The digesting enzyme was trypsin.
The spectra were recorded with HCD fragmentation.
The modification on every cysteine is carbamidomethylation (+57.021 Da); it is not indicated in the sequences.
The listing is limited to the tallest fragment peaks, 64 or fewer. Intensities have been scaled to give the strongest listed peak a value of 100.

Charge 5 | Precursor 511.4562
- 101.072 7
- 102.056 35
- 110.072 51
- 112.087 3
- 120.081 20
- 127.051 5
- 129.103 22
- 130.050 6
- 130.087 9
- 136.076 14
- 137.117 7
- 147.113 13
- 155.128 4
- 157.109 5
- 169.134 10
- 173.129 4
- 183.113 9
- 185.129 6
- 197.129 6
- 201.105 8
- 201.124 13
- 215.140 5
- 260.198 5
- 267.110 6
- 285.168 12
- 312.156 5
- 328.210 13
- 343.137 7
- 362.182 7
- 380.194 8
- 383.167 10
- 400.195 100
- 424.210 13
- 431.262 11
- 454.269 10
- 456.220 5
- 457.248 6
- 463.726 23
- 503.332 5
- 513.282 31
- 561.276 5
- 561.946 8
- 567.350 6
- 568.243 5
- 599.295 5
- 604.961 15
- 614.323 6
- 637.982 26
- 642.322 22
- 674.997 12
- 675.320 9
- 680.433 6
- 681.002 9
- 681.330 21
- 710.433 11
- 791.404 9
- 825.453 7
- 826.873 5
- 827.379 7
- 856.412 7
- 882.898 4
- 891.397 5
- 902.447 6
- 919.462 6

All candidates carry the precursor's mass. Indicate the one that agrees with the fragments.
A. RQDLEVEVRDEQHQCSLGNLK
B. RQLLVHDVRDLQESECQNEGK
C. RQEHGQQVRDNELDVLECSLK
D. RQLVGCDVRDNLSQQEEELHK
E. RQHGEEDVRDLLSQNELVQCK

A fits best.

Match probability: 99%
Fragment ions: [(101.072, "imm(Q)"), (102.056, "imm(E)"), (110.072, "imm(H)"), (112.087, "imm(R-NH3)"), (129.103, "y1-H2O"), (130.087, "y1-NH3"), (147.113, "y1"), (173.129, "int SL-CO"), (183.113, "int SL-H2O"), (201.124, "int SL"), (260.198, "y2"), (285.168, "b2"), (383.167, "b3-NH3"), (400.195, "b3"), (431.262, "y4"), (513.282, "b4"), (561.946, "y14^3+"), (604.961, "y15^3+"), (614.323, "a5"), (637.982, "y16^3+"), (642.322, "b5"), (681.002, "y17^3+"), (791.404, "y7"), (902.447, "y8-NH3"), (919.462, "y8")]